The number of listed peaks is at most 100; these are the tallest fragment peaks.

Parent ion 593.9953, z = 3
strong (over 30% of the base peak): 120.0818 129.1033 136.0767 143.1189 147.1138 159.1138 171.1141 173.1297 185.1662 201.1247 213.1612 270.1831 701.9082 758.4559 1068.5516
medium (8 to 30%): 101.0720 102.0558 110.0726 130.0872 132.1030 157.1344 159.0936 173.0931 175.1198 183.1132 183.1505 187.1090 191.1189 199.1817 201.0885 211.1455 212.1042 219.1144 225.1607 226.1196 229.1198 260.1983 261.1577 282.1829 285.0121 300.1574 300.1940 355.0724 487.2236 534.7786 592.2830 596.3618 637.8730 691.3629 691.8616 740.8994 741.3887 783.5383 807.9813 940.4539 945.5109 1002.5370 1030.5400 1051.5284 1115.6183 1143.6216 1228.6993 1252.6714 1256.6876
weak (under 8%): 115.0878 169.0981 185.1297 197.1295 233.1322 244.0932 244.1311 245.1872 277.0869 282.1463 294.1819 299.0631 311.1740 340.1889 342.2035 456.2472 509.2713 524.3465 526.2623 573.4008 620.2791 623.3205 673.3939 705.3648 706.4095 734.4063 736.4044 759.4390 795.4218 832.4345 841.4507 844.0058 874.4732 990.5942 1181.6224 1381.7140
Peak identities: none
Matches: unknown

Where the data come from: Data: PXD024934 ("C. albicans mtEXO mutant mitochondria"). In terms of species, the sample is from Candida albicans. Conditions of this sample: material: isolated mitochondria; extract: FASP trypsin digest. Enzyme used for proteolysis: trypsin. MS instrument: LTQ Orbitrap Elite | fragmentation: HCD.